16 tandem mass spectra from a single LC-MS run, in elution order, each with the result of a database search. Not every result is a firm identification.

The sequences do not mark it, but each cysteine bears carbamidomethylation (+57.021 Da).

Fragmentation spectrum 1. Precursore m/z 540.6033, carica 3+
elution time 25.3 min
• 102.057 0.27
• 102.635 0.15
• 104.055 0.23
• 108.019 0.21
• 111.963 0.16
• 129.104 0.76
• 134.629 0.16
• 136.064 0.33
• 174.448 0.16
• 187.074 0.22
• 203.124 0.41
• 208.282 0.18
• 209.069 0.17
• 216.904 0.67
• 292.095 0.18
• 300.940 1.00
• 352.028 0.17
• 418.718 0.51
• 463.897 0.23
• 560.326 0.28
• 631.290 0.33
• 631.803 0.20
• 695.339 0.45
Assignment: no reliable match

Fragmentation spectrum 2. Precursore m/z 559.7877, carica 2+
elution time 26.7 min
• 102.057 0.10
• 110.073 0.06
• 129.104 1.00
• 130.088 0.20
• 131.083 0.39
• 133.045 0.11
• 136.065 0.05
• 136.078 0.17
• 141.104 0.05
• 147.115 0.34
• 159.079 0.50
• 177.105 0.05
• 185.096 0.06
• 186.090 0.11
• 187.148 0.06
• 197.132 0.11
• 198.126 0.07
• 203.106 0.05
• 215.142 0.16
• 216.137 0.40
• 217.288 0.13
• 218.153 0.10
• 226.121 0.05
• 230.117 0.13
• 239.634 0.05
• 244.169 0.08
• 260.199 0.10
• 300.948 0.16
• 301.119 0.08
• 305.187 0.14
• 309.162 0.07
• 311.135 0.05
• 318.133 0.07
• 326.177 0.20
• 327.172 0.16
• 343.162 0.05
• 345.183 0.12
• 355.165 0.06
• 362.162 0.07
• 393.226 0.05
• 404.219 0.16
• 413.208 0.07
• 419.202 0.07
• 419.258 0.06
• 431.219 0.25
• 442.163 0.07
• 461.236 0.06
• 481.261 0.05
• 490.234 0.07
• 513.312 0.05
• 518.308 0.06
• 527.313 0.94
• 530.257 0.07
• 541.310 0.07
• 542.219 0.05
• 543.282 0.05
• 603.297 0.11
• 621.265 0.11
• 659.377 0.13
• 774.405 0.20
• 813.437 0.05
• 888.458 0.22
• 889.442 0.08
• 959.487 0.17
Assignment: no peptide assigned

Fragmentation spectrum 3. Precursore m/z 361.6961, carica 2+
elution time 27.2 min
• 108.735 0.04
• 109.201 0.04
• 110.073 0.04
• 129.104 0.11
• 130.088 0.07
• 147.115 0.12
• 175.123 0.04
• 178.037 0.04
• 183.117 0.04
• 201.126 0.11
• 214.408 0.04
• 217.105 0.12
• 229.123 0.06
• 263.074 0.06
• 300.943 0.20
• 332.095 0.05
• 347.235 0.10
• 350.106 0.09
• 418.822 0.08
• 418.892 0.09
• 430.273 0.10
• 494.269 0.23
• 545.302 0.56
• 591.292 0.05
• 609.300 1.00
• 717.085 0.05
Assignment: unassigned

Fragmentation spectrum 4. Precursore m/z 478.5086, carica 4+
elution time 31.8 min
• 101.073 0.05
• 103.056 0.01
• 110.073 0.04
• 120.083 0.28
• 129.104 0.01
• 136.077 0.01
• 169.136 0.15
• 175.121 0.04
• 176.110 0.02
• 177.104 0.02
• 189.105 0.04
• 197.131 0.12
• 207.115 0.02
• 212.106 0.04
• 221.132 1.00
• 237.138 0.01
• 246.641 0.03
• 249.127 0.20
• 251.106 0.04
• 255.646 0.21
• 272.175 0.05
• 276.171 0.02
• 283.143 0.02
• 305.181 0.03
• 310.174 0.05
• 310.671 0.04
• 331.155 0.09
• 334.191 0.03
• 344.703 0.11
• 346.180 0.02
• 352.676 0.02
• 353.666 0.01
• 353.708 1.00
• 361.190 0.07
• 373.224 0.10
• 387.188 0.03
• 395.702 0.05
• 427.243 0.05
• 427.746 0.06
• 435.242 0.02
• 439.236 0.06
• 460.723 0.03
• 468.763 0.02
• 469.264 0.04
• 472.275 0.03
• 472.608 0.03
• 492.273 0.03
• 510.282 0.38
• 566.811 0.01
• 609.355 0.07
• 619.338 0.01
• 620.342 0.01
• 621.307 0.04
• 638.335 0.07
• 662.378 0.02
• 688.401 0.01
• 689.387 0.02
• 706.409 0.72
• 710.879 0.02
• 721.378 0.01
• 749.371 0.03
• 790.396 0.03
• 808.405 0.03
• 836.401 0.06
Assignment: unidentified

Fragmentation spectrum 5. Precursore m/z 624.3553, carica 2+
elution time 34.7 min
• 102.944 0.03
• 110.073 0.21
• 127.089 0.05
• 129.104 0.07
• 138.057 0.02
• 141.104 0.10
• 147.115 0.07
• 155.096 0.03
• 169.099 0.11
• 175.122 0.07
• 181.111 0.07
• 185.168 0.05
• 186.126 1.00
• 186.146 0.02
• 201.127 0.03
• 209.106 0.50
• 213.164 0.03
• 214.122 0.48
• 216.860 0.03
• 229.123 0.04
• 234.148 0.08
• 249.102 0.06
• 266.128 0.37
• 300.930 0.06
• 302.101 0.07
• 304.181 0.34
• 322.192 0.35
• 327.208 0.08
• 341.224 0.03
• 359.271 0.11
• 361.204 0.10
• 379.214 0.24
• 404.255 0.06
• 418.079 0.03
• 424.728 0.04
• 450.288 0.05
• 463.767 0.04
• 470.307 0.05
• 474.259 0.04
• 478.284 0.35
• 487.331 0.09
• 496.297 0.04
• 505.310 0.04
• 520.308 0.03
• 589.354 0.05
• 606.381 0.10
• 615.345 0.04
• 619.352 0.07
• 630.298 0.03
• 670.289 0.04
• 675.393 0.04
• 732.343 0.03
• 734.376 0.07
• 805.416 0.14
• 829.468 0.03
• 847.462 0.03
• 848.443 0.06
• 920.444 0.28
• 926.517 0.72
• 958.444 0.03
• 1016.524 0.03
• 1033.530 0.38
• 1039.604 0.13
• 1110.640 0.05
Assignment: HAIPAGGALAVDR (moderate, 80%) / other (very low, 20%)
Assignments: 175.12 is y1 +R | 829.47 is y9 | 926.52 is y10 +P | 463.77 is y10^2 | 1039.60 is y11 +I | 520.31 is y11^2 | 1110.64 is y12 +A | 209.11 is b2 +HA | 322.19 is b3 +I | 304.18 is b3-18 | 181.11 is a2 | 615.35 is precursor-18^2 | 110.07 is immonium H

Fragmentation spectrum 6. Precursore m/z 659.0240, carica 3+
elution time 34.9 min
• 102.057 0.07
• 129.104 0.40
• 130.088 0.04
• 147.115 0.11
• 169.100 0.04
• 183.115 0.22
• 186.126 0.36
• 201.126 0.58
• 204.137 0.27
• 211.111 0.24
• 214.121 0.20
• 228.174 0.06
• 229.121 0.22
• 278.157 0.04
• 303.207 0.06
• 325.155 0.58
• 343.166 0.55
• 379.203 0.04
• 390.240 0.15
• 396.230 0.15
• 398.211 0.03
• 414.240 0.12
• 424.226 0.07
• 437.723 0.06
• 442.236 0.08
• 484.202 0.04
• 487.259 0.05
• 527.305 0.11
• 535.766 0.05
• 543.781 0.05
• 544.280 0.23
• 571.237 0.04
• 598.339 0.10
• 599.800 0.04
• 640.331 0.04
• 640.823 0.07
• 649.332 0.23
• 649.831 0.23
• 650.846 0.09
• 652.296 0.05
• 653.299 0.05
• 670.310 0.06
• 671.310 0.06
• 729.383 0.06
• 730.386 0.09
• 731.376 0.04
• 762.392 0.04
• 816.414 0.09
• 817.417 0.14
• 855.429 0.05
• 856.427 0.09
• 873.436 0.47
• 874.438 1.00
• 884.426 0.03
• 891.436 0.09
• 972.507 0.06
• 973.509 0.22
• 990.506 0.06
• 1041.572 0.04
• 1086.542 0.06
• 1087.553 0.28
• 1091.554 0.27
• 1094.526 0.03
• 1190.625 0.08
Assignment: unknown

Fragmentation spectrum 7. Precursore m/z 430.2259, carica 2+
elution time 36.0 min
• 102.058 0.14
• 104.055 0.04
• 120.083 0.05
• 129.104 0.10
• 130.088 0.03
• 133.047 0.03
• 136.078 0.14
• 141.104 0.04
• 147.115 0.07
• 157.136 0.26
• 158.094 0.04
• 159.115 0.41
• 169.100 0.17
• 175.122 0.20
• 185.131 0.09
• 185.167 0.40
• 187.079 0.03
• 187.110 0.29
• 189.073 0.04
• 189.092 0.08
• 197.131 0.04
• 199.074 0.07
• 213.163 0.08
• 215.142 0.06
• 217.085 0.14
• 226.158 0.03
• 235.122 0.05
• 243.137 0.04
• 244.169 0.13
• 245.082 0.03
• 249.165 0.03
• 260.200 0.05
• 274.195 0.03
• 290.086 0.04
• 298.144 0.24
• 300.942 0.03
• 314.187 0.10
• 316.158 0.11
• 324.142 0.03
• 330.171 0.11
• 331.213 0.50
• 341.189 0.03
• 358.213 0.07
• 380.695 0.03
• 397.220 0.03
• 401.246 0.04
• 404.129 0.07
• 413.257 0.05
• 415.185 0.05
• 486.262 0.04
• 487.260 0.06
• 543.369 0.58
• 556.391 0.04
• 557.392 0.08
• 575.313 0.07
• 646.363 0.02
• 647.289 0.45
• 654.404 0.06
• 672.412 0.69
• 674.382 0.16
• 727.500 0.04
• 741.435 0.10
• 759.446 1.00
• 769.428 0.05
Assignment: unassigned

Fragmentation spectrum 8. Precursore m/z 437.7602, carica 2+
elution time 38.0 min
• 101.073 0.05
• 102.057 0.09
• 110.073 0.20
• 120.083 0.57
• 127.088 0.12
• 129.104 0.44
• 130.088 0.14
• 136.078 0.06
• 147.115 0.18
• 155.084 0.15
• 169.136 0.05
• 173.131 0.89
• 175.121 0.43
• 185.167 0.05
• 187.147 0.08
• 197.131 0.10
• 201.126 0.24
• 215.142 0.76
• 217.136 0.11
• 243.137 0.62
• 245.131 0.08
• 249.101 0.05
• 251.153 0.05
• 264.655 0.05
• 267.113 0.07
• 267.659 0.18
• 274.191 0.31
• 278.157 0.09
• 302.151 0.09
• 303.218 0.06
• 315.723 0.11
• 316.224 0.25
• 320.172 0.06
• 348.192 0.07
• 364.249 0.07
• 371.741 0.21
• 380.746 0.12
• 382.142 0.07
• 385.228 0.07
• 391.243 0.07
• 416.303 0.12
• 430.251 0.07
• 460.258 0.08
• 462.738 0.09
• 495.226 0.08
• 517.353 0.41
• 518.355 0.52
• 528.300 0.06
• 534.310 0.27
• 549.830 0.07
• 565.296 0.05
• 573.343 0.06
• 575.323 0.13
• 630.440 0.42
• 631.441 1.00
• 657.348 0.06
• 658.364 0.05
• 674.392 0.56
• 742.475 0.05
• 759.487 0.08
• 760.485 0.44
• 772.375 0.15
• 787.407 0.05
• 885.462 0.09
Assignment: TVTLADVR (moderate, 80%) / other (very low, 20%)
Assignments: 175.12 is y1 +R | 274.19 is y2 +V | 460.26 is y4 +AD | 573.34 is y5 +L | 674.39 is y6 +T | 201.13 is b2 +TV | 173.13 is a2

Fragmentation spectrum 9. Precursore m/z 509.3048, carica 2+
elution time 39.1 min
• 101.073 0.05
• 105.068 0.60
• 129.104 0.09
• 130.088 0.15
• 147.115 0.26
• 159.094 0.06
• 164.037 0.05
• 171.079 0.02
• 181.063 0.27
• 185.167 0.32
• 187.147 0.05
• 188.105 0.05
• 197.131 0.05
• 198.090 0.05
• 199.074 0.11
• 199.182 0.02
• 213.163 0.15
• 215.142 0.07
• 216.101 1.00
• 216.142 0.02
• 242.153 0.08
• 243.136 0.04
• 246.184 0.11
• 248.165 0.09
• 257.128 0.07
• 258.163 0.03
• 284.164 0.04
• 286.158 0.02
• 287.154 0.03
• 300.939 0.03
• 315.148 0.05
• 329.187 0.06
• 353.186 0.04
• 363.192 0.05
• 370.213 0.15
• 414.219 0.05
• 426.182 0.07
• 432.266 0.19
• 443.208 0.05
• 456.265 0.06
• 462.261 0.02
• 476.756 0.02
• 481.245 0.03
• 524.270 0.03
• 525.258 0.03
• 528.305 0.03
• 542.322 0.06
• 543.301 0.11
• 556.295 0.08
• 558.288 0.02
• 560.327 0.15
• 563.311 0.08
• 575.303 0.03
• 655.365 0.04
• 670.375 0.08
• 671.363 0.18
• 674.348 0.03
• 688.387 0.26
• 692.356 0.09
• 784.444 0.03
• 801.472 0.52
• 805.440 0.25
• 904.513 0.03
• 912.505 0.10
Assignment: not identified

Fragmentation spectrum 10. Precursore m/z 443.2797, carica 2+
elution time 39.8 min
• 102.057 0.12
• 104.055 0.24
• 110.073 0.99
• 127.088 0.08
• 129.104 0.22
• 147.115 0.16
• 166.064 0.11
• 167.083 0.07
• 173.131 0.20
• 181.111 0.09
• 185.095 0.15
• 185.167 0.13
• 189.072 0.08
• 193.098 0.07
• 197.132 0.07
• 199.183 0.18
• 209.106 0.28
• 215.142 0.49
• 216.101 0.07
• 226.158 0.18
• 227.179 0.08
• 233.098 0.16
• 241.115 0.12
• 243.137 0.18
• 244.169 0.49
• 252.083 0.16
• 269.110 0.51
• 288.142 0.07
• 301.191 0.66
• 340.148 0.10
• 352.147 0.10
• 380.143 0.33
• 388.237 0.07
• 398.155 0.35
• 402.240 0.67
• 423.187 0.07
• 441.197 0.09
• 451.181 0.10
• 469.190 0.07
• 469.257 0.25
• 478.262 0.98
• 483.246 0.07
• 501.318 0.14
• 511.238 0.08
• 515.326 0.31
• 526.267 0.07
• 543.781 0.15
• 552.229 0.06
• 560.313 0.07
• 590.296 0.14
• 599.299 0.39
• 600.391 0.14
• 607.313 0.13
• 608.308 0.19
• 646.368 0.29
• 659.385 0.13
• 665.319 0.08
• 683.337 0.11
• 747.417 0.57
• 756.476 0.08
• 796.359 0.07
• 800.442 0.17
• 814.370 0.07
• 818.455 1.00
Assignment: LLEKSAPK (low, 50%) / other (low, 50%)
Assignments: 147.12 is y1 +K | 244.17 is y2 +P | 402.24 is y4 +SA | 659.39 is y6 +EK | 227.18 is b2 +LL | 129.10 is y1-18 | 226.16 is y2-18 | 199.18 is a2 | 102.06 is immonium E

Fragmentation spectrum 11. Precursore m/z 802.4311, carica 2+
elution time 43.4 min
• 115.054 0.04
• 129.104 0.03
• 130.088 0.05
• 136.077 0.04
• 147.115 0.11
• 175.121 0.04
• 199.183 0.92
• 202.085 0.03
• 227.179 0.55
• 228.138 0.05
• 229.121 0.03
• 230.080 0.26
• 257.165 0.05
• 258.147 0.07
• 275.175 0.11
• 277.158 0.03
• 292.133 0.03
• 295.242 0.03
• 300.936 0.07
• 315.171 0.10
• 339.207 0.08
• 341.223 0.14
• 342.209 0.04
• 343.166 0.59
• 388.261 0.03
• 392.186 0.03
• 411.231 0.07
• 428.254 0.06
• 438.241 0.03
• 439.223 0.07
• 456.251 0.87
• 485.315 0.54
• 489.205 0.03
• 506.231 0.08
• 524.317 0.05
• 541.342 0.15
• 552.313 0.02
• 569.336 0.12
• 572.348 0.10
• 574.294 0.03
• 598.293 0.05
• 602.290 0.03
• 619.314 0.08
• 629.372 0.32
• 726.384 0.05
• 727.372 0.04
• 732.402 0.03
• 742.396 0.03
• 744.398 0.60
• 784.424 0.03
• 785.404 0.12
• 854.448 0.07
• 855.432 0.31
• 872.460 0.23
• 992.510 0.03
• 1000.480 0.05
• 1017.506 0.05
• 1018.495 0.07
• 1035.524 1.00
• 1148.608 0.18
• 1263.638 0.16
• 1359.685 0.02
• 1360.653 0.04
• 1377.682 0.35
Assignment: IINDLAEQEGNIFK (high, 90%)
Assignments: 147.12 is y1 +K | 1035.52 is y9 | 1148.61 is y10 +L | 1263.64 is y11 +D | 1377.68 is y12 +N | 227.18 is b2 +II | 341.22 is b3 +N | 456.25 is b4 +D | 569.34 is b5 +L | 129.10 is y1-18 | 130.09 is y1-17 | 277.16 is y2-17 | 1017.51 is y9-18 | 1018.50 is y9-17 | 1360.65 is y12-17 | 438.24 is b4-18 | 439.22 is b4-17 | 552.31 is b5-17 | 199.18 is a2 | 428.25 is a4 | 541.34 is a5 | 202.09 is internal-ND-28 | 228.14 is internal-IN | 229.12 is internal-DL | 230.08 is internal-ND | 343.17 is internal-IND

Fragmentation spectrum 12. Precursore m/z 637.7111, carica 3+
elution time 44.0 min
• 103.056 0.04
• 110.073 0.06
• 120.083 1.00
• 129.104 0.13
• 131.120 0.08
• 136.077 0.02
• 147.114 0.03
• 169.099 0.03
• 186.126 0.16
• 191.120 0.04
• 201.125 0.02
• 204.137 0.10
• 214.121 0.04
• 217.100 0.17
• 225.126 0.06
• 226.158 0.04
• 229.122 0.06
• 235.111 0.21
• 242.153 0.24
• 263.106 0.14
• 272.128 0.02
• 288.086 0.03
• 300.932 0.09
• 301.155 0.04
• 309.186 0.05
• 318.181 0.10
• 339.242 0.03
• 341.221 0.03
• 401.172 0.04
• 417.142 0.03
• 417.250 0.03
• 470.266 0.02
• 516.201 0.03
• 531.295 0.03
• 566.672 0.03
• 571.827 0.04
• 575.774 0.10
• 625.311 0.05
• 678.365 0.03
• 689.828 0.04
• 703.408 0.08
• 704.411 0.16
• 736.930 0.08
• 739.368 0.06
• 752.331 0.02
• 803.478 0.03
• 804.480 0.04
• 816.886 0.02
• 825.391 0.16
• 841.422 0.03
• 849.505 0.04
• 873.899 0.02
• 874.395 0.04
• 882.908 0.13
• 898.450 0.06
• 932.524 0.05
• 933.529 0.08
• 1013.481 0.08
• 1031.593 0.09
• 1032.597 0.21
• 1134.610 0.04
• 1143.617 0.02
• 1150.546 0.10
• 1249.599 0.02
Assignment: NVPKPLKPEIVSELYGK (moderate, 65%) / other (very low, 35%)
Assignments: 147.11 is y1 +K | 204.14 is y2 +G | 1134.61 is y10 | 736.93 is y13^2 +PLK | 849.51 is y15^2 +PK | 566.67 is y15^3 | 214.12 is b2 +NV | 129.10 is y1-18 | 186.13 is a2 | 136.08 is immonium Y
Probable co-eluting peptide: FDGDVEVHDGYFNVNGK, charge 3, m/z 637.96; its peaks: 263.11 is b2 | 318.18 is y3 | 417.25 is y4 | 531.30 is y5 | 678.37 is y6 | 898.45 is y8 | 1013.48 is y9 | 1150.55 is y10

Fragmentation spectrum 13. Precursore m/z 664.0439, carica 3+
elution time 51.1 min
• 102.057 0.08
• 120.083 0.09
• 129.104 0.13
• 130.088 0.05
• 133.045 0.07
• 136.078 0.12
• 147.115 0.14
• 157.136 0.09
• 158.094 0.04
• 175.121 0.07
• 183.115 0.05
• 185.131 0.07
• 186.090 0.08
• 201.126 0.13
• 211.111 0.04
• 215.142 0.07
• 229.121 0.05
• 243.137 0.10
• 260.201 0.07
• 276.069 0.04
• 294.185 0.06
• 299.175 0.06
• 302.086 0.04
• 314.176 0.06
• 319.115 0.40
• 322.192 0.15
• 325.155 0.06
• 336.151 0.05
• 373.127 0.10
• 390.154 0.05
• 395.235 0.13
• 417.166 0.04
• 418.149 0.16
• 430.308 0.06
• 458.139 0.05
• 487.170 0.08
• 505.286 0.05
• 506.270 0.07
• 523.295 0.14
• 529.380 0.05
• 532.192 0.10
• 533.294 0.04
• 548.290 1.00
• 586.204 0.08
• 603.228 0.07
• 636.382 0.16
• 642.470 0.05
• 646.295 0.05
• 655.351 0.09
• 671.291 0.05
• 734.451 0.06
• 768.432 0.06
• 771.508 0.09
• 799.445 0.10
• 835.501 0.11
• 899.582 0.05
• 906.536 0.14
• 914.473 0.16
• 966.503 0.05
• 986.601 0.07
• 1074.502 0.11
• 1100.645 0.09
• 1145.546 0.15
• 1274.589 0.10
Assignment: unassigned

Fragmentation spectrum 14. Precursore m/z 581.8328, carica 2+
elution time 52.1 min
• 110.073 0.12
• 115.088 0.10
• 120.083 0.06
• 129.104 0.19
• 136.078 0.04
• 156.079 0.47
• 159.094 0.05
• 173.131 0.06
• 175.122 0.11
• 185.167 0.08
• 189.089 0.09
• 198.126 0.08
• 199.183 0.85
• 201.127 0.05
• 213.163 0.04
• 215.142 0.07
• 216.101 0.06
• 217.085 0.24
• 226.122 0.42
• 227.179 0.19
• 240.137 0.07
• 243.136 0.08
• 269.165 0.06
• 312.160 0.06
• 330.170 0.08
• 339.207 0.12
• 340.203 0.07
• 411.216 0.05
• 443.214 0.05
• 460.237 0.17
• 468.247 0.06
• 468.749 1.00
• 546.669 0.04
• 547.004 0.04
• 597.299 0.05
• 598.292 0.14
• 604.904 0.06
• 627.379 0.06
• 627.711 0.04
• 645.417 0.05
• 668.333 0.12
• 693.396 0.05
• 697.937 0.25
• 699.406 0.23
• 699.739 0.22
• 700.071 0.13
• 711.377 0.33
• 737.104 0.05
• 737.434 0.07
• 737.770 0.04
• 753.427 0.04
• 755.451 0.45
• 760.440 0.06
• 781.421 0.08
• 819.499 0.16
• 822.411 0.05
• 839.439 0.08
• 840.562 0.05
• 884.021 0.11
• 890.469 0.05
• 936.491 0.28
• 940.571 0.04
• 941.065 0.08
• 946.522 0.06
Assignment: LIPQIEEALH (high, 95%)
Assignments: 156.08 is y1 +H | 269.17 is y2 +L | 340.20 is y3 +A | 598.29 is y5 +EE | 711.38 is y6 +I | 839.44 is y7 +Q | 936.49 is y8 +P | 468.75 is y8^2 | 227.18 is b2 +LI | 822.41 is y7-17 | 411.22 is y7-18^2 | 460.24 is y8-17^2 | 199.18 is a2 | 198.13 is internal-PQ-28 | 215.14 is internal-IE-28 | 226.12 is internal-PQ | 243.14 is internal-IE | 339.21 is internal-IPQ | 597.30 is internal-PQIEE | 668.33 is internal-PQIEEA | 110.07 is immonium H

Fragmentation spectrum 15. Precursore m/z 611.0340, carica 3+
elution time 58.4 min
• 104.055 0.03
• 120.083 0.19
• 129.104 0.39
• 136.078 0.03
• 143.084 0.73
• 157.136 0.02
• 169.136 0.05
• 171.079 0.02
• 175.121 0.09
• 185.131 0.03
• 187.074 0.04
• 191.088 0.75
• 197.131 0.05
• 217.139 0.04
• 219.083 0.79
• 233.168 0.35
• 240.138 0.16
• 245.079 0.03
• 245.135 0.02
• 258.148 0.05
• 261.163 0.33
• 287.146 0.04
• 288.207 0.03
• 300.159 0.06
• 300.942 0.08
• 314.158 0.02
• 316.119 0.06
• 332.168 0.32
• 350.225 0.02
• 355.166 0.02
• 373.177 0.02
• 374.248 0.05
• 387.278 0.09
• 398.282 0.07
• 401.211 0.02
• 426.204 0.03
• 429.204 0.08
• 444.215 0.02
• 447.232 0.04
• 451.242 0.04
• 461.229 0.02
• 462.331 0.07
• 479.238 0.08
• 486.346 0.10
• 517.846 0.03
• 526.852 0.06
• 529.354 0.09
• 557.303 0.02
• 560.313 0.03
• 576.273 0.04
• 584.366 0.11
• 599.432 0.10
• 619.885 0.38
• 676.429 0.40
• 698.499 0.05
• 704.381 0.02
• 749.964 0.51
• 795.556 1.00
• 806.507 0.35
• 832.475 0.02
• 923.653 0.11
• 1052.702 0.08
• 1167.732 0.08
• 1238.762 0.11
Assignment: unknown

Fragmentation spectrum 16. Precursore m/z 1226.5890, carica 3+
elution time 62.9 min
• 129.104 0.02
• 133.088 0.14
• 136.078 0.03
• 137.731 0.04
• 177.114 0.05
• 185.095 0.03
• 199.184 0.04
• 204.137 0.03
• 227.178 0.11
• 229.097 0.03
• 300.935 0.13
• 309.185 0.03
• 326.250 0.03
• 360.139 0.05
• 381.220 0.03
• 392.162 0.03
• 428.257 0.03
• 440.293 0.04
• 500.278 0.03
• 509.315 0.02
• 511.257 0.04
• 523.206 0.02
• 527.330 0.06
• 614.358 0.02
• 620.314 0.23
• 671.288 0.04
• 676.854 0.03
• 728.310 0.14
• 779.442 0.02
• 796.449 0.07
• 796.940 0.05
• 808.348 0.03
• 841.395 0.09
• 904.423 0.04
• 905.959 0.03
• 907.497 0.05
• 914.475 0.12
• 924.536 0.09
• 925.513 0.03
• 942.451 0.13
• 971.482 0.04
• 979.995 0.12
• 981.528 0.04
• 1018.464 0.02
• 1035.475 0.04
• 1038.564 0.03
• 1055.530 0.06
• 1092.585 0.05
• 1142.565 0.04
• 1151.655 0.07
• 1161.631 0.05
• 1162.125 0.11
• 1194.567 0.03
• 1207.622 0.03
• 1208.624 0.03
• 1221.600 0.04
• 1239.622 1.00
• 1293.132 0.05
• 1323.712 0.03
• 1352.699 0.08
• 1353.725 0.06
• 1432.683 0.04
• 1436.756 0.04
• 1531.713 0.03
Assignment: unidentified

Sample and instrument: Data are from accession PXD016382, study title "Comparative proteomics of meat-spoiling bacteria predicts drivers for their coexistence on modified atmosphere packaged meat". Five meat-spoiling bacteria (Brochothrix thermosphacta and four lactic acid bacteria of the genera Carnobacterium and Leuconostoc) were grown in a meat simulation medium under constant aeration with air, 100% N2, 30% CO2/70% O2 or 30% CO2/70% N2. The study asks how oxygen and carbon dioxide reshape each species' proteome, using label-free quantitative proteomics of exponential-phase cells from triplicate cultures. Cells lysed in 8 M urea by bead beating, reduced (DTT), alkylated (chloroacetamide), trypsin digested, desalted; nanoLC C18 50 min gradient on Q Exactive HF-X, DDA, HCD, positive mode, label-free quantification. The sample: material: bacterial cells; medium: meat simulation medium; time: exponential growth phase. Cleavage enzyme: trypsin. The peptide ions were fragmented by HCD; the mass spectrometer was Q Exactive HF-X.